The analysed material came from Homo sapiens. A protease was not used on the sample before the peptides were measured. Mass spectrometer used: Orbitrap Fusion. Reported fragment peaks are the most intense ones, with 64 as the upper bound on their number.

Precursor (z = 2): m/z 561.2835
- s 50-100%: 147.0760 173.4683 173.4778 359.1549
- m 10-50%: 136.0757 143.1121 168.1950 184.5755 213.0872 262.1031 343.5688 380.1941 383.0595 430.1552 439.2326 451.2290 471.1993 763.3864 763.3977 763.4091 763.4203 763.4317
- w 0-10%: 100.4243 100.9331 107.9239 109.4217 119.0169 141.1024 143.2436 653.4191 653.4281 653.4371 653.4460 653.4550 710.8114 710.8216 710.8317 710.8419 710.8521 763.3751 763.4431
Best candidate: GPGPAAGAALPDQ (90%)
Precursor error: +1.0 ppm
Matched intensity: 39%
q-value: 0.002
Protein match: Programmed cell death protein 6 (PDCD6, O75340)
Location: 13-25
Taxon: Homo sapiens
Observed mass: 1120.552 Da
Order taken from the database: G1-A5, G7-L10
Marked peaks: 147.0760 y1 | 262.1031 y2 | 359.1549 y3 | 380.1941 b5 | 439.2326 internal PAAGAA | 451.2290 b6 | 763.4091 b10